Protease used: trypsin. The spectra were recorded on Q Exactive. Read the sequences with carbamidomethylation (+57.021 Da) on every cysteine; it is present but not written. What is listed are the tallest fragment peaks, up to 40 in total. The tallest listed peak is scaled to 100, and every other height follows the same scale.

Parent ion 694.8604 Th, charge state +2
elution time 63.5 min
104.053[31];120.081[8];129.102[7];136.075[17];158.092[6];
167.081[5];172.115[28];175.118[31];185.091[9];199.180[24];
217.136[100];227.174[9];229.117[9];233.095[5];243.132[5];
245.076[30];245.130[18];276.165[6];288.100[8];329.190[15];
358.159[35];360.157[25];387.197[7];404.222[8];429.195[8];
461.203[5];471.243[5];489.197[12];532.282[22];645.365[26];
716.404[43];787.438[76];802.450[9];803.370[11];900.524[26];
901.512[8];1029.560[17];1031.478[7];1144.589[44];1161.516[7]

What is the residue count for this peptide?
It contains 12 residues.

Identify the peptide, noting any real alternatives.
{"MIDELAALQQTR": "99%"}

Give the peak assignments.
[(104.05, "imm M"), (158.09, "y1-NH3+"), (175.12, "y1+"), (217.14, "a2+"), (229.12, "internal-ID"), (243.13, "internal-EL"), (245.08, "internal-DE"), (245.13, "b2+"), (276.17, "y2+"), (358.16, "internal-IDE"), (360.16, "b3+"), (387.20, "y3-NH3+"), (404.22, "y3+"), (429.20, "internal-DELA"), (461.20, "a4+"), (471.24, "internal-IDEL"), (489.20, "b4+"), (532.28, "y4+"), (645.37, "y5+"), (716.40, "y6+"), (787.44, "y7+"), (900.52, "y8+"), (1029.56, "y9+"), (1144.59, "y10+")]